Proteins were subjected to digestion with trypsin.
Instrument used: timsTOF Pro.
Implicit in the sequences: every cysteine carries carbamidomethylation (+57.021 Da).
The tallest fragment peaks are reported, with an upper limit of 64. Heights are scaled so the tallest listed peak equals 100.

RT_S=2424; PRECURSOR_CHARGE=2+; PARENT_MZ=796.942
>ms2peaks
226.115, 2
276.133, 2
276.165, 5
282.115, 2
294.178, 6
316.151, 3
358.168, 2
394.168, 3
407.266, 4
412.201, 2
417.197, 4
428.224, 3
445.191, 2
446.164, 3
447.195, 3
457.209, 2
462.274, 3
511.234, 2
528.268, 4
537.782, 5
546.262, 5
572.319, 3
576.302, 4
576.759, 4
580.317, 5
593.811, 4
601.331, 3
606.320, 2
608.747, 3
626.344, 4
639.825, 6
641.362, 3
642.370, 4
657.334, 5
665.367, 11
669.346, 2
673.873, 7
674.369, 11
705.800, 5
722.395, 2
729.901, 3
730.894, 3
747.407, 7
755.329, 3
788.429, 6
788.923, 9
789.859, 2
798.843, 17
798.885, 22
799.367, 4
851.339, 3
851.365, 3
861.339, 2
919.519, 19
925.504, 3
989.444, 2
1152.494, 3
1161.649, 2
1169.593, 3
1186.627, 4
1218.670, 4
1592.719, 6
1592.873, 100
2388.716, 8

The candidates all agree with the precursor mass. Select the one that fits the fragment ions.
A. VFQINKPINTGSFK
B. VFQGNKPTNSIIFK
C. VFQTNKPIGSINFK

Final answer: B, VFQGNKPTNSIIFK. Count of matched b and y ions: 4 for A, 11 for B and 5 for C.

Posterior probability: 0.99
Fragment assignments:
  294.18 y2
  407.27 y3
  919.52 y8
  1161.65 y10
  1218.67 y11
  673.87 y12(2+)
  747.41 y13(2+)
  546.26 b5
  674.37 b6
  1186.63 b11
  593.81 b11(2+)
  572.32 y10-H2O(2+)
  601.33 y11-NH3(2+)
  665.37 y12-NH3(2+)
  358.17 b3-NH3
  657.33 b6-NH3
  428.22 b8-NH3(2+)
  528.27 b10-H2O(2+)
  1169.59 b11-NH3
  641.36 b12-H2O(2+)
  788.43 p-NH3(2+)
  1592.87 p
  447.20 int(FQGN)
  626.34 int(PTNSII)
  788.92 p-NH3(2+)+i